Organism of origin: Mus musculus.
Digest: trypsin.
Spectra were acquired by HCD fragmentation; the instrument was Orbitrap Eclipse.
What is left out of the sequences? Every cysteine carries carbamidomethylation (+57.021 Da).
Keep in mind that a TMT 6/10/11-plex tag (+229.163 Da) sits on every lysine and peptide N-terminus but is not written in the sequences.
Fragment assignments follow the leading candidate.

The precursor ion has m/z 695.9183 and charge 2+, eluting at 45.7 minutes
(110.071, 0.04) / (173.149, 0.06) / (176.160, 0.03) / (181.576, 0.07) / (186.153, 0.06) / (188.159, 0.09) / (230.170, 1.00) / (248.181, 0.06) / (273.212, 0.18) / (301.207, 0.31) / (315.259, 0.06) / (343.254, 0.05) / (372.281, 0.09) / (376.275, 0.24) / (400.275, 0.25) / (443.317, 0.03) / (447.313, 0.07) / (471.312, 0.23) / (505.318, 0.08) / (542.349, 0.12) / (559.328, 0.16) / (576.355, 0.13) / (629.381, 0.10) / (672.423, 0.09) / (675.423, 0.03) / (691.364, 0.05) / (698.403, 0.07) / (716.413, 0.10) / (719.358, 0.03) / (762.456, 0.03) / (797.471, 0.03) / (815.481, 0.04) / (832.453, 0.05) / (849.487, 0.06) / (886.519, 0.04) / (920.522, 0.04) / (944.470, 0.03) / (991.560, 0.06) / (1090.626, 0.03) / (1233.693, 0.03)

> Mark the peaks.
376.28 = y1 +K, 505.32 = y2 +E, 576.36 = y3 +A, 675.42 = y4 +V, 762.46 = y5 +S, 849.49 = y6 +S, 920.52 = y7 +A, 991.56 = y8 +A, 1090.63 = y9 +V, 301.21 = b1 +A, 400.28 = b2 +V, 471.31 = b3 +A, 542.35 = b4 +A, 629.38 = b5 +S, 716.41 = b6 +S, 815.48 = b7 +V, 886.52 = b8 +A, 559.33 = y3-17, 832.45 = y6-17, 698.40 = b6-18, 797.47 = b7-18, 273.21 = a1, 372.28 = a2, 443.32 = a3, 230.17 = intact tag

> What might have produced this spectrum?
1. AVAASSVAEK [near certain]

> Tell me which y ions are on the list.
y1, y2, y3, y4, y5, y6, y7, y8 and y9.

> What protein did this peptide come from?
Junctophilin-4 (Jph4, Q80WT0), residues 392 to 401.

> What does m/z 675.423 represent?
The ion y4 gives the peak at m/z 675.423; it corresponds to the last 4 residues (VAEK), charge 1+.